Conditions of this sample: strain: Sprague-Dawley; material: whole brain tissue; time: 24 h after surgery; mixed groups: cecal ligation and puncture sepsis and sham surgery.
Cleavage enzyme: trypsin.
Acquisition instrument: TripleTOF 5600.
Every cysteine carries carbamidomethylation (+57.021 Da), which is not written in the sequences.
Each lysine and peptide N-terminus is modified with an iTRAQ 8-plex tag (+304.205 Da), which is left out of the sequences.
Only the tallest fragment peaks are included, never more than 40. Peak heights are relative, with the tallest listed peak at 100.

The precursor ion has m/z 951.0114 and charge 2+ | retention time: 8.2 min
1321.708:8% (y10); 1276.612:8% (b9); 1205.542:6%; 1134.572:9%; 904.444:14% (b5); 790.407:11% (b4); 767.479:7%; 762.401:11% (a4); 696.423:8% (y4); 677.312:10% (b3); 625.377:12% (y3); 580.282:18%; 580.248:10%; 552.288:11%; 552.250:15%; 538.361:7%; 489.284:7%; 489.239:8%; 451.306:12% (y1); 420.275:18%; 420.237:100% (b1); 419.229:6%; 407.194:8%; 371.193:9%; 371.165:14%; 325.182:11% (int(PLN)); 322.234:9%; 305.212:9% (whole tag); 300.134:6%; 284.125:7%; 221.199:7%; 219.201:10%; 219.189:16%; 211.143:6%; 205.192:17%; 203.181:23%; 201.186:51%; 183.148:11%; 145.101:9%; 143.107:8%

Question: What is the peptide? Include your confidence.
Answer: {"DCPLNTEAASSK": "almost certain, 99%"}

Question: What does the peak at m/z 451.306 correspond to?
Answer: m/z 451.306 represents y1, namely the last residue (K), charge 1+.

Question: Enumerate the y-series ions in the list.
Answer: y1, y3, y4 and y10.

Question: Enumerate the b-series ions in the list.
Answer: b1, b3, b4, b5 and b9.

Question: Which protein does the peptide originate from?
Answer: AP-1 complex subunit beta-1 (Ap1b1, P52303), residues 868 to 879.